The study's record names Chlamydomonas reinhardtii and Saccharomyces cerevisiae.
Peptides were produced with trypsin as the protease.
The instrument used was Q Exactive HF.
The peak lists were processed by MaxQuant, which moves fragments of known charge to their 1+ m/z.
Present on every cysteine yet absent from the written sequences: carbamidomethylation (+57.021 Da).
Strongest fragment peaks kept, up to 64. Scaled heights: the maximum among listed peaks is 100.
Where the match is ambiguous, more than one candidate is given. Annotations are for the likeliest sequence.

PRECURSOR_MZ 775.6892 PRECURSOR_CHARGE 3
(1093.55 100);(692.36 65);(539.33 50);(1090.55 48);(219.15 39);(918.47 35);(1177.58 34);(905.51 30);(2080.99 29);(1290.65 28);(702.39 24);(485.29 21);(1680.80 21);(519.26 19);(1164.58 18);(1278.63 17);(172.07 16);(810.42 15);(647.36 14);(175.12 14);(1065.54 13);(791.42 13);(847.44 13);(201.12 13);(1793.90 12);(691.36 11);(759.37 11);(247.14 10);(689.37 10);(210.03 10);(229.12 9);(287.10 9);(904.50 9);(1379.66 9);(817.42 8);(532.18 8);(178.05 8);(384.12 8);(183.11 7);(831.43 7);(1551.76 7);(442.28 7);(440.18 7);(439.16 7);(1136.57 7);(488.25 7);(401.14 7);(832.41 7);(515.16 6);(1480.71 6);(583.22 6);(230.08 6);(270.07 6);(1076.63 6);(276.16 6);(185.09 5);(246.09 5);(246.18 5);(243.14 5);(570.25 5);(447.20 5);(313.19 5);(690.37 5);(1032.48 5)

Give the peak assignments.
m/z 276.16: y2
m/z 519.26: y4
m/z 647.36: y5
m/z 810.42: y6
m/z 1093.55: y8
m/z 1164.58: y9
m/z 1278.63: y10
m/z 1480.71: y12
m/z 1551.76: y13
m/z 1680.80: y14
m/z 1793.90: y15
m/z 172.07: b2
m/z 287.10: b3
m/z 401.14: b4
m/z 532.18: b5
m/z 270.07: b3-NH3
m/z 384.12: b4-NH3
m/z 515.16: b5-NH3
m/z 447.20: internal PWY

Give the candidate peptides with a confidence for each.
NGDNMIEATTNAPWYKGWEK
ID confidence: confident, 99%

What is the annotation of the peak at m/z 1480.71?
What appears at m/z 1480.71 is y12, namely the last 12 residues (TTNAPWYKGWEK), charge 1+.

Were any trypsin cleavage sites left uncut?
1 missed: after K16.